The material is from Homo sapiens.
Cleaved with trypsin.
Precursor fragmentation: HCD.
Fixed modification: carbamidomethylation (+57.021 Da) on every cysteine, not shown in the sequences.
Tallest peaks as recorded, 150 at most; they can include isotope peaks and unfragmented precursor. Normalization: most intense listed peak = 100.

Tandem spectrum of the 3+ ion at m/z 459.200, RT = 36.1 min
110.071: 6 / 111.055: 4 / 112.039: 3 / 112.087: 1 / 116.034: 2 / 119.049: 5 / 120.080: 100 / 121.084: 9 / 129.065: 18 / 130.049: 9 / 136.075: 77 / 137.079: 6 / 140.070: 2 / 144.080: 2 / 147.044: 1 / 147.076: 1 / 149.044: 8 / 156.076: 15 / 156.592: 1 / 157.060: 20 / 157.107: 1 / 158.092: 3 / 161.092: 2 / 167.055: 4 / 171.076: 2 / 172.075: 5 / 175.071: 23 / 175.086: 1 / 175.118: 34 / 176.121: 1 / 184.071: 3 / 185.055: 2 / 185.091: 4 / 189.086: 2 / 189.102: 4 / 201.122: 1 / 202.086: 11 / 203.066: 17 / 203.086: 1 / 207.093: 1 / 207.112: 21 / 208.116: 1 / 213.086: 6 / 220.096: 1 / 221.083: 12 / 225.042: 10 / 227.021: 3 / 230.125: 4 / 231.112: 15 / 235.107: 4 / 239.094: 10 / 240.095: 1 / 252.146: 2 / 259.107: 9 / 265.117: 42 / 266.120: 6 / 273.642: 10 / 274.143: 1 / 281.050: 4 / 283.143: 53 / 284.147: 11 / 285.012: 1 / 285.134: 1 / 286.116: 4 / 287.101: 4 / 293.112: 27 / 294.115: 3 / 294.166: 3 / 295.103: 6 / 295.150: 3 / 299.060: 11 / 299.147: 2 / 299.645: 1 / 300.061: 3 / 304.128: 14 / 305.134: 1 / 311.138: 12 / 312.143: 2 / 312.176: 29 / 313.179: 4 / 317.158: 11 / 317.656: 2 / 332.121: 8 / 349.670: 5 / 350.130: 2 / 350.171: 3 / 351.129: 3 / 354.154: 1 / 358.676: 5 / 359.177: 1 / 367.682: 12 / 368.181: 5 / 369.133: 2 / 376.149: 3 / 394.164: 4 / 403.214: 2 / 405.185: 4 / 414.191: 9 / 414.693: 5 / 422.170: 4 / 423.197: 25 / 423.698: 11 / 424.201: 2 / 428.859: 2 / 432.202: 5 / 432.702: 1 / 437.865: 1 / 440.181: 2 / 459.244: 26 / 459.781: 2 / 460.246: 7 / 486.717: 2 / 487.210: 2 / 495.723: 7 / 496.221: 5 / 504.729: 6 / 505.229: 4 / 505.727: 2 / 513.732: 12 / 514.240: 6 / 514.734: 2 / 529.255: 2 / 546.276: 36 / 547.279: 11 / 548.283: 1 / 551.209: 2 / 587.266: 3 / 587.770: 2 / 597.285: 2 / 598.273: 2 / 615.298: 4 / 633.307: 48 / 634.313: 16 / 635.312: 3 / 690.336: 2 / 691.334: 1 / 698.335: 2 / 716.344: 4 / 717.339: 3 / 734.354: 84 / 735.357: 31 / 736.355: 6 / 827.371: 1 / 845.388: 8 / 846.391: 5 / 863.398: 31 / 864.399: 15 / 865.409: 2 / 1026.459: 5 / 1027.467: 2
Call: N[Deamidated]SFYETSSFHR
Certainty: 99%
Not ruled out: -
Modifications: deamidation on N1 | Theoretical neutral mass: 1374.5840 Da | Share of listed intensity explained: 73% | Bond coverage: 9 of 10 | Protein: Lecithin retinol acyltransferase (LRAT, O95237)
Assignments: 175.118 -> y1+; 312.176 -> y2+; 156.592 -> y2++; 230.125 -> y3++; 546.276 -> y4+; 273.642 -> y4++; 633.307 -> y5+; 317.158 -> y5++; 734.354 -> y6+; 367.682 -> y6++; 863.398 -> y7+; 432.202 -> y7++; 1026.459 -> y8+; 513.732 -> y8++; 587.266 -> y9++; 203.066 -> b2+; 350.130 -> b3+; 157.107 -> y1-H2O+; 158.092 -> y1-NH3+; 294.166 -> y2-H2O+; 295.150 -> y2-NH3+; 615.298 -> y5-H2O+; 716.344 -> y6-H2O+; 358.676 -> y6-H2O++; 845.388 -> y7-H2O+; 423.197 -> y7-H2O++; 504.729 -> y8-H2O++; 185.055 -> b2-H2O+; 332.121 -> b3-H2O+; 175.071 -> a2+; 161.092 -> int TS-CO; 171.076 -> int TS-H2O; 189.086 -> int TS; 207.112 -> int SF-CO; 235.107 -> int SF; 265.117 -> int YE-CO; 283.143 -> int FY-CO; 285.134 -> int FH; 293.112 -> int YE; 311.138 -> int FY; 422.170 -> int FYE-H2O; 440.181 -> int FYE; 110.071 -> imm. H; 112.087 -> imm. R-NH3; 120.080 -> imm. F; 136.075 -> imm. Y; 121.084 -> imm. F 13C; 137.079 -> imm. Y 13C; 176.121 -> y1+ 13C; 208.116 -> int SF-CO 13C; 266.120 -> int YE-CO 13C; 274.143 -> y4++ 13C; 284.147 -> int FY-CO 13C; 294.115 -> int YE 13C; 312.143 -> int FY 13C; 313.179 -> y2+ 13C; 317.656 -> y5++ 13C; 359.177 -> y6-H2O++ 13C; 368.181 -> y6++ 13C; 423.698 -> y7-H2O++ 13C; 424.201 -> y7-H2O++ 13C2; 432.702 -> y7++ 13C; 505.229 -> y8-H2O++ 13C; 505.727 -> y8-H2O++ 13C2; 547.279 -> y4+ 13C; 548.283 -> y4+ 13C2; 587.770 -> y9++ 13C; 634.313 -> y5+ 13C; 635.312 -> y5+ 13C2; 735.357 -> y6+ 13C; 736.355 -> y6+ 13C2; 846.391 -> y7-H2O+ 13C; 864.399 -> y7+ 13C; 865.409 -> y7+ 13C2; 1027.467 -> y8+ 13C